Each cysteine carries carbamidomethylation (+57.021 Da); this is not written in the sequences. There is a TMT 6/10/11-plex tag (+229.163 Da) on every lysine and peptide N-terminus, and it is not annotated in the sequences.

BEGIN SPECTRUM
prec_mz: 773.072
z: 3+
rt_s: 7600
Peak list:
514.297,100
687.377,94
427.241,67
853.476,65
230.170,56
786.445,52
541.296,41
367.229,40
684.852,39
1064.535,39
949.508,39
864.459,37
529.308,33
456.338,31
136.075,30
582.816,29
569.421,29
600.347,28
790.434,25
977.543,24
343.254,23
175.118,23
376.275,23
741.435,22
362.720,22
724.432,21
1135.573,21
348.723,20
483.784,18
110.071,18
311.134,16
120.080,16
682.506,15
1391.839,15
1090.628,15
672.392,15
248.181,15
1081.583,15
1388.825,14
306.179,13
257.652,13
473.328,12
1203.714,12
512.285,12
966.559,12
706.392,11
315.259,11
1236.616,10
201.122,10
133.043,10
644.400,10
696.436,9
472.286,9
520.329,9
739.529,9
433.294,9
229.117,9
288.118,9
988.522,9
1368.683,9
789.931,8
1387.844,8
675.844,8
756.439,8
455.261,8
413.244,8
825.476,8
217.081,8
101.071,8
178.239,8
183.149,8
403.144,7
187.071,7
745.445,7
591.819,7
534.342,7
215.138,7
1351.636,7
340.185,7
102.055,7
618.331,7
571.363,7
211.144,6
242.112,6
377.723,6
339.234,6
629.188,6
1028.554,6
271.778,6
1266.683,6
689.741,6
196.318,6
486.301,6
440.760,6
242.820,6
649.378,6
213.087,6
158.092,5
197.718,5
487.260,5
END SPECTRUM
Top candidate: HFPIEIDTADYVSAGPSIR (prob. 99%)
Formula: C102[13C]4H162N25[15N]O32
Bond coverage: 16 of 18
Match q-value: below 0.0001
Observed mass: 2316.194 Da
Order taken from the database: P16-I18
Ion assignments:
175.118: y(1)
472.286: y(4)
529.308: y(5)
600.347: y(6)
687.377: y(7)
786.445: y(8)
949.508: y(9)
1064.535: y(10)
1135.573: y(11)
1236.616: y(12)
1351.636: y(13)
367.229: b(1)
514.297: b(2)
257.652: b(2)++
306.179: b(3)++
724.432: b(4)
362.720: b(4)++
853.476: b(5)
427.241: b(5)++
966.559: b(6)
483.784: b(6)++
1081.583: b(7)
541.296: b(7)++
591.819: b(8)++
684.852: b(10)++
158.092: y(1)-NH3
455.261: y(4)-NH3
512.285: y(5)-NH3
582.816: b(8)-H2O++
618.331: b(9)-H2O++
675.844: b(10)-H2O++
339.234: a(1)
486.301: a(2)
696.436: a(4)
825.476: a(5)
183.149: PI-CO internal
187.071: AD internal
201.122: SI internal
211.144: PI internal
217.081: DT internal
229.117: ID internal
242.112: GPS internal
288.118: DTA internal
340.185: PIE internal
403.144: DTAD internal
102.055: imm E
110.071: imm H
120.080: imm F
136.075: imm Y
230.170: intact tag

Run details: Sample source (organism): Felis catus. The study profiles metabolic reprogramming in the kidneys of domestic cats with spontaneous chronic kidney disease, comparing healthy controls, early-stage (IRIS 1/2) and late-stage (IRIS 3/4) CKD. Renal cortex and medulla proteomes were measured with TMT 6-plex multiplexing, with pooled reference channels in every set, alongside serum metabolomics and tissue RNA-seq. Recorded for this sample: material: kidney cortex. Protease used: trypsin. Which instrument? Orbitrap Fusion Lumos.